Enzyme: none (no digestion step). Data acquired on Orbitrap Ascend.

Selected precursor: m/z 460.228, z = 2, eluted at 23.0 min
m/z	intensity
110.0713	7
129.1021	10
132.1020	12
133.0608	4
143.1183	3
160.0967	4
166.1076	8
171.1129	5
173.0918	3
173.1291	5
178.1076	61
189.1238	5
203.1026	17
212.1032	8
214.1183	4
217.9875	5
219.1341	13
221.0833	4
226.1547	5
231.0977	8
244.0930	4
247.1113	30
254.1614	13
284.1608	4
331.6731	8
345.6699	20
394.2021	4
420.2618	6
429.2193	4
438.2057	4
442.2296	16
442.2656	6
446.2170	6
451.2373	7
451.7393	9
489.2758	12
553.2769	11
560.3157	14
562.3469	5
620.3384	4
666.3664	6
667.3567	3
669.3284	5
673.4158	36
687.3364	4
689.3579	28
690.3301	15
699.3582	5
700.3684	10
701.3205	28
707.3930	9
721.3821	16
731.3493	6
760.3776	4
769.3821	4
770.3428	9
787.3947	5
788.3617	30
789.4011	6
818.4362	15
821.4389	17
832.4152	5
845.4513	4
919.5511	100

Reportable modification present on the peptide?
No reportable modification.

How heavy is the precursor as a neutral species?
918.441 Da. Working: subtract the proton mass 1.00728 from the m/z, then multiply by 2.

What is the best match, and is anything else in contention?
{"TEEAGGRSL": "very strong"}

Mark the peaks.
y1 132.10 | a2 203.10 | y2 219.13 | b2 231.10 | y5 489.28 | y6 560.32 | y7 689.36 | b7 701.32 | b8-18 770.34

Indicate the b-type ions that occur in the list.
b2 and b7.

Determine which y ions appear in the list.
y1, y2, y5, y6 and y7.

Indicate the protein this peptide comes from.
Transmembrane protein 41A (TMEM41A, Q96HV5), residues 34 to 42.